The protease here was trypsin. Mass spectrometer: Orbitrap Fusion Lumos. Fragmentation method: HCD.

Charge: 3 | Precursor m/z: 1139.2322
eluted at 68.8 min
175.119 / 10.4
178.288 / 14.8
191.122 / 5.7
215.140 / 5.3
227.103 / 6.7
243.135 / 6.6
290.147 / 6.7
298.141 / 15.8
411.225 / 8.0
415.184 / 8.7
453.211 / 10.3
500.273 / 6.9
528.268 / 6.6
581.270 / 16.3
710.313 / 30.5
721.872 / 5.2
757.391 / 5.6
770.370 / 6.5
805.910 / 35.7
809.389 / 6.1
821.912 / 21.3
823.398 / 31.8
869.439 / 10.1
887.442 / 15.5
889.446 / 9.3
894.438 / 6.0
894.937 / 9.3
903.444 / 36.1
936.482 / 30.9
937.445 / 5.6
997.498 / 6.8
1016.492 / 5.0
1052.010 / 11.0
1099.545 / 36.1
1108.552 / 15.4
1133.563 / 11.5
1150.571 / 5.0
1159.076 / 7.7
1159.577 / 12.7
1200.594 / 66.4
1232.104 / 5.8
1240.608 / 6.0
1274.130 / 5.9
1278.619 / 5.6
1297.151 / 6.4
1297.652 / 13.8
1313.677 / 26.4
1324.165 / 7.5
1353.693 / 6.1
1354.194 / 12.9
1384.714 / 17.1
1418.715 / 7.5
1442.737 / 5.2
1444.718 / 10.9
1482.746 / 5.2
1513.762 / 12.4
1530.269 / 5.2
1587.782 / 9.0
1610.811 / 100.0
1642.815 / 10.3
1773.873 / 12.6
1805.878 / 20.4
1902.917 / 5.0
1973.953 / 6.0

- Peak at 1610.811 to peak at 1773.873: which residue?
  The gap amounts to 163.062; the matching residue is tyrosine (Y) at residue mass 163.063.

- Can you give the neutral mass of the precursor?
  That works out to 3414.675 Da: (m/z − 1.00728) × 3.

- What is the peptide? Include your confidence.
  RIEDGINQVQCSVAEYPEAITYLLEQYDR
Confidence: good

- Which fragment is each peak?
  [(175.12, "y1"), (215.14, "internal-IT"), (227.10, "internal-PE"), (243.14, "internal-IE"), (290.15, "y2"), (298.14, "internal-PEA"), (411.23, "internal-PEAI"), (415.18, "internal-IEDG"), (453.21, "y3"), (581.27, "y4"), (710.31, "y5"), (757.39, "y12 2+"), (805.91, "y13 2+"), (821.91, "b15 2+"), (823.40, "y6"), (887.44, "y14 2+"), (894.44, "b16-H2O 2+"), (894.94, "b16-H2O 2+ isotope"), (903.44, "b16 2+"), (936.48, "y7"), (1016.49, "b18 2+"), (1052.01, "b19 2+"), (1099.55, "y8"), (1108.55, "b20 2+"), (1133.56, "precursor-NH3 3+"), (1159.08, "b21 2+"), (1159.58, "b21 2+ isotope"), (1200.59, "y9"), (1240.61, "b22 2+"), (1297.15, "b23 2+"), (1297.65, "b23 2+ isotope"), (1313.68, "y10"), (1353.69, "b24 2+"), (1354.19, "b24 2+ isotope"), (1384.71, "y11"), (1513.76, "b14"), (1610.81, "y13"), (1642.82, "b15"), (1773.87, "y14"), (1805.88, "b16"), (1902.92, "b17"), (1973.95, "y16")]

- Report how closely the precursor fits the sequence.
  Theoretical m/z = 1139.2207, thus error = +10.1 ppm.

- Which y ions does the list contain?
  y1, y2, y3, y4, y5, y6, y7, y8, y9, y10, y11, y12, y13, y14 and y16.

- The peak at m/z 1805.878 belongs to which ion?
  m/z 1805.878 is labelled b16, which refers to the first 16 residues (RIEDGINQVQCSVAEY), charge 1+.

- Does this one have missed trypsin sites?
  1, on the C-terminal side of R1.